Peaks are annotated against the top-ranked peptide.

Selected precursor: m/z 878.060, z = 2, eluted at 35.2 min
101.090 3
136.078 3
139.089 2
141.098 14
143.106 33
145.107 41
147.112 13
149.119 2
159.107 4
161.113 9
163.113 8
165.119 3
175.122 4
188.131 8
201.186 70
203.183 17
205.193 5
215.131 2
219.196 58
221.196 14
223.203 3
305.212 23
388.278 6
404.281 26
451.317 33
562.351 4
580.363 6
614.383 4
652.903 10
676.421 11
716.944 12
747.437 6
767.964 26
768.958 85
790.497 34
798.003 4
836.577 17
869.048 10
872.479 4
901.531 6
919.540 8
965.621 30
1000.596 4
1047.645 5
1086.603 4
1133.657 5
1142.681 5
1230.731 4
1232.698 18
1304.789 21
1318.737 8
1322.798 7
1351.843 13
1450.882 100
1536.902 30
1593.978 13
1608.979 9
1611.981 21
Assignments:
ion	m/z
tag ion	305.21
b1	404.28
y1	451.32
y2-H2O	562.35
y2	580.36
b6^2	652.90
y6^2	676.42
y4	790.50
b2	836.58
p-H2O^2	869.05
y5-H2O	901.53
y5	919.54
b3	965.62
b6	1304.79
y6	1351.84
Likeliest peptide: (itraq8)-VK(itraq8)EPLEK(itraq8)
Assignment confidence: 95%
Modified residues: an iTRAQ 8-plex tag on the N-terminus, an iTRAQ 8-plex tag on K2 and an iTRAQ 8-plex tag on K7
Molecular formula: C59[13C]21H139N18[15N]3O21
Cleavages seen: 5 of 6
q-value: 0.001

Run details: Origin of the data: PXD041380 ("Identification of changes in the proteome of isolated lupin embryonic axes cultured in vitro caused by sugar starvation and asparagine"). Species listed for the study: Lupinus albus and Lupinus mutabilis. Recorded for this sample: material: embryonic axes; time: 96 h in vitro culture; medium: Heller medium. The peptides result from digestion with trypsin. Acquired on Q Exactive.